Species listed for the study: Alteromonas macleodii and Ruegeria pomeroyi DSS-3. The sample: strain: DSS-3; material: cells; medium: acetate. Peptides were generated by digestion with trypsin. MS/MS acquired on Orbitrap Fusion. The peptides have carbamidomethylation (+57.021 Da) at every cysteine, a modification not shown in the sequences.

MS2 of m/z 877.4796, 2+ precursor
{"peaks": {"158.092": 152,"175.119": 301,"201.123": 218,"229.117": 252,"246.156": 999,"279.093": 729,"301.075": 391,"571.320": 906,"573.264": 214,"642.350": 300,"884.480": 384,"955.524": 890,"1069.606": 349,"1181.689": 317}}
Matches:
1. DLVNMLLAELAPLDAR (99%)
Modifications: none; Molecular formula: C77H132N20O24S; Backbone bonds with an ion: 8 of 15; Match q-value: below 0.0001; Species: Ruegeria pomeroyi
Peak annotations: {"y1": 175.119, "y2": 246.156, "y5": 571.320, "y6": 642.350, "y8": 884.480, "y9": 955.524, "y11": 1181.689, "b2": 229.117, "b5": 573.264, "y1-NH3": 158.092, "a2": 201.123}